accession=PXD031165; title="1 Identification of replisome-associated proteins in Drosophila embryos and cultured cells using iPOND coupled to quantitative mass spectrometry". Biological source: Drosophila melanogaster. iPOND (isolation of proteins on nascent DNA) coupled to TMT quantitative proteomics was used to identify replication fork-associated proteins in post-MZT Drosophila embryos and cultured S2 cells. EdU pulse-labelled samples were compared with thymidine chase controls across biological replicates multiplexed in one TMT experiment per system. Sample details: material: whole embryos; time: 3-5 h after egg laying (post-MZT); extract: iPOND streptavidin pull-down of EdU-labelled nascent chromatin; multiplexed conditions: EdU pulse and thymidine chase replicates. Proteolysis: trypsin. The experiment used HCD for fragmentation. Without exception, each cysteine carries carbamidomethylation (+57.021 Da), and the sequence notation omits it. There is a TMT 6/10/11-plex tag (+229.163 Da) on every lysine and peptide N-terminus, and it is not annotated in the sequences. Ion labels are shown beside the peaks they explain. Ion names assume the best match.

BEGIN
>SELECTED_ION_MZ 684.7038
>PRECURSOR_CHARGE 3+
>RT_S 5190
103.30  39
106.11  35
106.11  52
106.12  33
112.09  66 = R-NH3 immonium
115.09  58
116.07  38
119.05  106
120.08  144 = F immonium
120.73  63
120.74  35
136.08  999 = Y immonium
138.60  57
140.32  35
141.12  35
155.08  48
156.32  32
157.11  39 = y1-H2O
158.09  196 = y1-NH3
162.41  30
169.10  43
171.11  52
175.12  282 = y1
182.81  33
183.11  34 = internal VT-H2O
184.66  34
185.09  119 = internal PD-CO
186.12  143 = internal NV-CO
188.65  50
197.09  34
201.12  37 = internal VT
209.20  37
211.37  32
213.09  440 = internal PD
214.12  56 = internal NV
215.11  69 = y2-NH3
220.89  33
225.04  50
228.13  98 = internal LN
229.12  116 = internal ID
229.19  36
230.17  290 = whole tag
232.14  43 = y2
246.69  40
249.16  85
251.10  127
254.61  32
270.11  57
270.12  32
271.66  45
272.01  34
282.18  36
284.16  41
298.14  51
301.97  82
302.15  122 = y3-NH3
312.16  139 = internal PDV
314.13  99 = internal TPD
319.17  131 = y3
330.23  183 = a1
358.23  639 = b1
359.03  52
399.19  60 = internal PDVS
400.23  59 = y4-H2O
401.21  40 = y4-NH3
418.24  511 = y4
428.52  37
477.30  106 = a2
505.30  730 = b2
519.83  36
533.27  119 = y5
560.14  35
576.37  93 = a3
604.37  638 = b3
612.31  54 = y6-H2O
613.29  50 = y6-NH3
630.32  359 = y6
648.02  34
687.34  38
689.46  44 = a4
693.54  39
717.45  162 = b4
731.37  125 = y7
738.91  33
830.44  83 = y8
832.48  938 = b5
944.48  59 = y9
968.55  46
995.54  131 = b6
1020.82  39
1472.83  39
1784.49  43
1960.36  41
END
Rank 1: QFVIDYLNVTPDVSGR
Confidence: 99%
Modified residues: only the fixed ones
Formula: C90[13C]4H147N22[15N]O28
Theoretical neutral mass: 2051.0890 Da
Mass error: +0.3 ppm
Backbone bonds with an ion: 15 of 15
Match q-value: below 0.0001
Protein match: Retinoblastoma family protein (Rbf, Q24472)